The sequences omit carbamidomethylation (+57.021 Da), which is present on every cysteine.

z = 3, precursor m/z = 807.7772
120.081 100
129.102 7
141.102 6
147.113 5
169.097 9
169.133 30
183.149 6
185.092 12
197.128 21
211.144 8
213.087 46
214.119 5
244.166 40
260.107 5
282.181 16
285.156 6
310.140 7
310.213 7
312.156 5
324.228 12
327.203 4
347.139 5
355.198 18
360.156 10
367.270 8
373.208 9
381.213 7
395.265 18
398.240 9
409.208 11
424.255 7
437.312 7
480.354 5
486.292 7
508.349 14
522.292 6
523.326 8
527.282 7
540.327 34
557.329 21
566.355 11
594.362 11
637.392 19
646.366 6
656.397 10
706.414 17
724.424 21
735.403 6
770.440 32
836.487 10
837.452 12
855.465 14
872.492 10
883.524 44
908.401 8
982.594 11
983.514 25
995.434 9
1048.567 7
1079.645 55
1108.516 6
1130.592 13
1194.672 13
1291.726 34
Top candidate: APIILESMQFPDPVINVAIEPK, 0.99
PTMs: none; Elemental formula: C112H181N25O32S; Intensity explained: 93%; Bond coverage: 20 of 21; Neutral mass: 2420.310 Da
Peak identities:
ion	m/z
F immonium	120.081
y10	1079.645
int PD	213.087
y8	883.524
y2	244.166
y10^2+	540.327
y12	1291.726
y7	770.440
int PV-28	169.133
b9	983.514
b7	724.424
int PV	197.128
y5	557.329
b6	637.392
y3-18	355.198
b4	395.265
b7-18	706.414
b3	282.181
b8	855.465
b5	508.349
y11	1194.672
b10	1130.592
int PD-28	185.092
int PII	324.228
b8-18	837.452
y9	982.594
int PDPV	409.208
int PIILE	566.355
int PVINVA	594.362
int FPD	360.156
y6	656.397
int INVA	398.240
b2	169.097
y3	373.208
a4	367.270
int PVINV	523.326
int PI	211.144
y4	486.292
int PVIN	424.255
int PIIL	437.312
int PDP	310.140
y1-18	129.102
int PVI	310.213
y12^2+	646.366
int NVA	285.156
int PDPVI	522.292
int PI-28	183.149
a2	141.102
a5	480.354
int SMQ	347.139
y1	147.113
int MQ	260.107
int NV	214.119
int DPV	312.156
int VIN	327.203

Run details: Cleaved with trypsin. How were the spectra acquired? On Orbitrap Exploris 480, using HCD.